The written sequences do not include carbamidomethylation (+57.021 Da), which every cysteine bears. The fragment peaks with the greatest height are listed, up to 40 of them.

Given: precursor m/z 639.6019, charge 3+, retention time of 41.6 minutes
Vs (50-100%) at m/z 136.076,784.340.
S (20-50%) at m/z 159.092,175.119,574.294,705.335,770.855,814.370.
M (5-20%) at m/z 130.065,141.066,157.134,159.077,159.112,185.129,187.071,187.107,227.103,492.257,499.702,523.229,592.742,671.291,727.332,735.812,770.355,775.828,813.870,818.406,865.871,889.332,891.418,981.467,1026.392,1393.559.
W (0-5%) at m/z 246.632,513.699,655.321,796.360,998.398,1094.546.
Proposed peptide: GEYPEYQHWMGLNDR with a sodium ion in place of a proton (+21.982 Da); the site is not settled
How sure: 90%
Matched peaks: imm(Y) = 136.08, a2 = 159.08, imm(W) = 159.09, y1 = 175.12, b2 = 187.07, b8++ = 513.70, y12+++ = 523.23, y5 = 574.29, y6 = 705.34, y11++ = 735.81, y12-NH3++ = 775.83, y12++ = 784.34, y13++ = 865.87, b7 = 889.33, y7 = 891.42, a8 = 998.40, b8 = 1026.39

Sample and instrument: organism=Bos taurus. Conditions of this sample: material: lens cortex (laser capture microdissected). enzyme=trypsin. Acquisition details: instrument Q Exactive Plus, fragmentation HCD.